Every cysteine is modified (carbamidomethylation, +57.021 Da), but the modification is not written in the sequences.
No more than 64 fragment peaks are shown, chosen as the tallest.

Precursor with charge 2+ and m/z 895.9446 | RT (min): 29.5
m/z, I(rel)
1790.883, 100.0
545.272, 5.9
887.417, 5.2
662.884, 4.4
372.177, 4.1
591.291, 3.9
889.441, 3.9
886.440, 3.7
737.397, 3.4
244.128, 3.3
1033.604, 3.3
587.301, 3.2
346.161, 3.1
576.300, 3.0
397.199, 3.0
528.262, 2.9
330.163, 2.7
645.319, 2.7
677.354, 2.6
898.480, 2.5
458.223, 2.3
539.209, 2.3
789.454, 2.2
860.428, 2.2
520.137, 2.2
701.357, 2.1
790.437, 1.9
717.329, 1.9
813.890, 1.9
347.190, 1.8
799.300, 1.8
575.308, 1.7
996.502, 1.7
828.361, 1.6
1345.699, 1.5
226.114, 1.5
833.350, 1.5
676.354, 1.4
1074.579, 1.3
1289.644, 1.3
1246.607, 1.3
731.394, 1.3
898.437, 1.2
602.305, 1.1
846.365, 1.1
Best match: AMDKVGN(deam)EGVITVEEAK
Match probability: 99%
PTMs: deamidation on N7
Molecular formula: C75H127N19O29S
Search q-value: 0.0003
Protein match: Chaperonin GroEL (groEL, B8H163)
Position in protein: 165-181
Observed mass: 1789.875 Da
Order taken from the database: M2-D3, G9-I11, V13-E14, E15-K17
Fragment assignments:
  330.16 y3-NH3+
  347.19 y3+
  458.22 y4-H2O+
  545.27 b5+
  575.31 y5+
  602.31 b6+
  676.35 y6+
  717.33 b7+
  737.40 y14++
  813.89 b16-H2O++
  828.36 b8-H2O+
  846.37 b8+
  860.43 y16++
  887.42 prec-NH3++
  1074.58 y10+
  1246.61 y12+
  1345.70 y13+
  1790.88 prec+

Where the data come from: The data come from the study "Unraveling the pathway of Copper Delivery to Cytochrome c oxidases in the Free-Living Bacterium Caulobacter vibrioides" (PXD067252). The sample material stems from Caulobacter vibrioides NA1000. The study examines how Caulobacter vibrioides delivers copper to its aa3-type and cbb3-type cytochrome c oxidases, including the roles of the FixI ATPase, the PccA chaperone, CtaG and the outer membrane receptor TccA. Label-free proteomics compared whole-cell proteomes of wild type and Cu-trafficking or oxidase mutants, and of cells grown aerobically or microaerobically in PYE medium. Sample details: strain: NA1000; material: whole cells. The protein sample was treated with trypsin for digestion. The spectra were recorded on timsTOF Pro.